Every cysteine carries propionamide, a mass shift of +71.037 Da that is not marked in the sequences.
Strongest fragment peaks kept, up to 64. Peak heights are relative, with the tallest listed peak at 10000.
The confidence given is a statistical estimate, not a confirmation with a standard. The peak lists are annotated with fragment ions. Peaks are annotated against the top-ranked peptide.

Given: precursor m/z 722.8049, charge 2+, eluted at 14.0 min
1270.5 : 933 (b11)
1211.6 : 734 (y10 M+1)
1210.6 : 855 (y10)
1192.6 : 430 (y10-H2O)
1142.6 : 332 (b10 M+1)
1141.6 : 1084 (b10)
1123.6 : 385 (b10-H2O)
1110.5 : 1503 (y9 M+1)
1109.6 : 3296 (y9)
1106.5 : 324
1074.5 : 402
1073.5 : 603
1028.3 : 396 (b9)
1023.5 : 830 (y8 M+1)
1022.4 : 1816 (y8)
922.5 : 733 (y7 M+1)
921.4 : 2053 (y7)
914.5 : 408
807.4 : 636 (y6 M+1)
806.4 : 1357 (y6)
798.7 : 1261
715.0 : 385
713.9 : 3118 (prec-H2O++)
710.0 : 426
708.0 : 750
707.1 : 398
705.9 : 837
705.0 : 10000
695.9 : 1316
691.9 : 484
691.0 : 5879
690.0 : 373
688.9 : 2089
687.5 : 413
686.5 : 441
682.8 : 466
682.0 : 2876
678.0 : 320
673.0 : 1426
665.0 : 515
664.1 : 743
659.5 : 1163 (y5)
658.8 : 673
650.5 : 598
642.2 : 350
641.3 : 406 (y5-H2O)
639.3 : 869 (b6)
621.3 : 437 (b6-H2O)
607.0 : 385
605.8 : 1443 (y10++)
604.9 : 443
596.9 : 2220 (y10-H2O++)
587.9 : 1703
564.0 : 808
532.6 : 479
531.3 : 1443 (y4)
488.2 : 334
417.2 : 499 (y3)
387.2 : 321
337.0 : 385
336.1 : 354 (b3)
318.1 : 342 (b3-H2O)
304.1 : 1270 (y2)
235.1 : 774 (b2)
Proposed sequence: M[Oxidation]STSTDM[Oxidation]QNIER - near certain
Elemental formula: C54H93N17O25S2; Calculated mass: 1443.5970 Da; Precursor mass error: -1.2 ppm; Backbone bonds with an ion: 10 of 11; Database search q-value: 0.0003; Precursor neutral mass: 1443.595 Da

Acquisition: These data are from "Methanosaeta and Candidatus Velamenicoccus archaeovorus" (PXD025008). Sample conditions: run type: fraction series; organism: Methanosaeta and Candidatus Velamenicoccus archaeovorus (enrichment culture); material: cells; medium: methanogenic medium with limonene as carbon source; fraction: gel slice 02. The digesting enzyme was trypsin. Instrument: LTQ Orbitrap Velos, CID. MS2 resolution: low (0.5 m/z tolerance).